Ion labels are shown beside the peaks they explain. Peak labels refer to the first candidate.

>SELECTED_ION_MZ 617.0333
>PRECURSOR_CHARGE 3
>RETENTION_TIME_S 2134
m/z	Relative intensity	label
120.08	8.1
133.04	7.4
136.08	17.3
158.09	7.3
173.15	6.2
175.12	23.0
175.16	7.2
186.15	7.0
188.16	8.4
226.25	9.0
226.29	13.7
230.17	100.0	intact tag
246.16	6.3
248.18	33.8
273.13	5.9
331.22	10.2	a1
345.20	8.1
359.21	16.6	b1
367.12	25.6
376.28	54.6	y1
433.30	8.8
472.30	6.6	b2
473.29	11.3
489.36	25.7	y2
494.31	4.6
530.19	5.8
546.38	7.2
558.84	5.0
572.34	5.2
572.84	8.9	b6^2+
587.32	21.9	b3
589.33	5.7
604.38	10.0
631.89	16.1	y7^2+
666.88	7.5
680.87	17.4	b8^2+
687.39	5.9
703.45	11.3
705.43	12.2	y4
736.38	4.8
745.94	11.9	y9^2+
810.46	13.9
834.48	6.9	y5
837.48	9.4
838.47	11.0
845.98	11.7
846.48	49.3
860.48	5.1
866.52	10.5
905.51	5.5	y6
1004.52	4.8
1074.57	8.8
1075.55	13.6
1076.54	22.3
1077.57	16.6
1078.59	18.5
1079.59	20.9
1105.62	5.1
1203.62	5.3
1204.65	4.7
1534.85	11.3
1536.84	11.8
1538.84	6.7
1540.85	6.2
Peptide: [TMT6plex]-ELDK[TMT6plex]AESEIK[TMT6plex]
Probability correct: 0.99
Error: -1.7 ppm | Bonds covered: 8 of 9 | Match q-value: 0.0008 | Protein match: Rab GTPase-activating protein 1 (RABGAP1, Q9Y3P9) | Organism: Homo sapiens | Residues whose order the peaks leave open: S7-E8

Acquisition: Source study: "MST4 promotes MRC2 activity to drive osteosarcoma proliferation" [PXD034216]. The biological material was derived from Homo sapiens. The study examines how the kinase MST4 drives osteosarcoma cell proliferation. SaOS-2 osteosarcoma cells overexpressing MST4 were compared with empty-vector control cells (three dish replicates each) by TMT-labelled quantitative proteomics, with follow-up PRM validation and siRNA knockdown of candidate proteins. The sample: strain: SaOS-2; material: osteosarcoma cells; tmt mix: MST4 overexpression and empty vector control, three replicates each. The proteins were cleaved with trypsin. Instrument = Orbitrap Fusion; fragmentation = HCD.